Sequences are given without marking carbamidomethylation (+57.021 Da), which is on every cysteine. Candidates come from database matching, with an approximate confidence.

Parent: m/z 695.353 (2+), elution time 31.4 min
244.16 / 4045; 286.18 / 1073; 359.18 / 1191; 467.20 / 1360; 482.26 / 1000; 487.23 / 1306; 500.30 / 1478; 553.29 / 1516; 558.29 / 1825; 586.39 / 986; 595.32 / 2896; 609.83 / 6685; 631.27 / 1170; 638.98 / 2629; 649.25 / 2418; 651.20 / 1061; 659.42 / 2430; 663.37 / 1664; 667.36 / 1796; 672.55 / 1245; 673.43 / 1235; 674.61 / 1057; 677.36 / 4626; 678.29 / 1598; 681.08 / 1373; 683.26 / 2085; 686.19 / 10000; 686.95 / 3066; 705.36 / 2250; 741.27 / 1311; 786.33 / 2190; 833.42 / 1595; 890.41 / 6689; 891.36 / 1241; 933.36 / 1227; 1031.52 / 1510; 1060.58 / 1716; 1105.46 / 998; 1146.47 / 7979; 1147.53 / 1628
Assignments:
y2 +PK	244.16
y3 +D	359.18
y4 +Q	487.23
y5 +A	558.29
y6 +F	705.36
y7 +Q	833.42
y8 +G	890.41
y10 +GL	1060.58
y11 2+ +E	595.32
y12 2+ +S	638.98
b5	500.30
b10	1031.52
b11 +D	1146.47
b5-H2O	482.26
b7-H2O	667.36
p-H2O 2+	686.19
y8 isotope	891.36
b11 isotope	1147.53
Shortlist:
1. ISEGLGQFAQDPK (99%)
PTMs: none
Elemental formula: C61H96N16O21
Theoretical neutral mass: 1388.6936 Da
Intensity explained: 55%
Cleavages seen: 10 of 12
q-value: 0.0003
Precursor neutral mass: 1388.691 Da
Specificity: one end was not made by the enzyme
Order not fixed by the main ion series: G4-L5, P12-K13

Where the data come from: Experimental condition: run type: standard; material: synthetic tryptic peptide pool. The mass spectrometer used was Orbitrap Fusion ETD, with CID as the fragmentation method. Low-resolution MS/MS; allow 0.5 m/z on fragment masses. Origin: chemical peptide synthesis.